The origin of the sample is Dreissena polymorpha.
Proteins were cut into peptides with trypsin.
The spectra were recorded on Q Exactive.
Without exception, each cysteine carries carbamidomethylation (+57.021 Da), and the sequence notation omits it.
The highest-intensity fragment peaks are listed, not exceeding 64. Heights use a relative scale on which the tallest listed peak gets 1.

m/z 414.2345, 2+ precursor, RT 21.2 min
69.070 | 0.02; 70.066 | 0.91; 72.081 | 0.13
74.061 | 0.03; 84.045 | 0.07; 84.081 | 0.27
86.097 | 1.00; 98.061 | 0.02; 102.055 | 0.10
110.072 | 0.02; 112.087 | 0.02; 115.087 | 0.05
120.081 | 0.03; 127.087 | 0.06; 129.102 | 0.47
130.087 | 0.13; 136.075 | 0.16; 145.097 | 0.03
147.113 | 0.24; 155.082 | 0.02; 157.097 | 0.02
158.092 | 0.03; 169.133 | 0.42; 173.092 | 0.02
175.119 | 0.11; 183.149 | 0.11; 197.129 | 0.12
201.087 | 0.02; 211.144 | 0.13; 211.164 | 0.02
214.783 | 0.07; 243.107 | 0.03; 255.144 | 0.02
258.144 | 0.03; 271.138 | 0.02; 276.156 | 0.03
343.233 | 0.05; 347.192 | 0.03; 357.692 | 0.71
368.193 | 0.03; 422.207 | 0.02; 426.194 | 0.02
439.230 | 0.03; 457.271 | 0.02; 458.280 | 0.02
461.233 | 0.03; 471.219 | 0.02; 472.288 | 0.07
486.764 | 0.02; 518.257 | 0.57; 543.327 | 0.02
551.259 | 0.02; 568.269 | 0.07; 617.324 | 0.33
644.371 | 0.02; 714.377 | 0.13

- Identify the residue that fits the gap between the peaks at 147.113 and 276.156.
  The interval measures 129.043 and matches glutamate (E), residue mass 129.043.

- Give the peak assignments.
  86.10 imm L/I | 70.07 imm P | 357.69 y7(2+) | 518.26 y5 | 129.10 y1-H2O | 169.13 internal-PV-CO | 617.32 y6 | 84.08 imm K-NH3 | 147.11 y1 | 211.14 b2 | 714.38 y7 | 72.08 imm V | 130.09 y1-NH3 | 197.13 internal-PV | 183.15 a2 | 102.06 imm E | 568.27 internal-PVGNAE | 84.05 imm E-H2O | 276.16 y2 | 258.14 y2-H2O | 243.11 internal-GNA | 439.23 internal-PVGNA | 461.23 y4 | 347.19 y3 | 368.19 internal-PVGN | 173.09 internal-AE-CO | 157.10 internal-VG | 271.14 internal-VGN | 201.09 internal-AE

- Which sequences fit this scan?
    LPVGNAEK (confident)

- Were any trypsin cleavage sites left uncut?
  No missed sites.

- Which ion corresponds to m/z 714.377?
  The peak at m/z 714.377 is the ion y7, which here means the last 7 residues (PVGNAEK), charge 1+.

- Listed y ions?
  y1, y2, y3, y4, y5, y6 and y7.

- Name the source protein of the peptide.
  Dolichyl-diphosphooligosaccharide--protein glycosyltransferase subunit 2 (DPMN_069810, A0A9D3YZQ2), residues 101 to 108.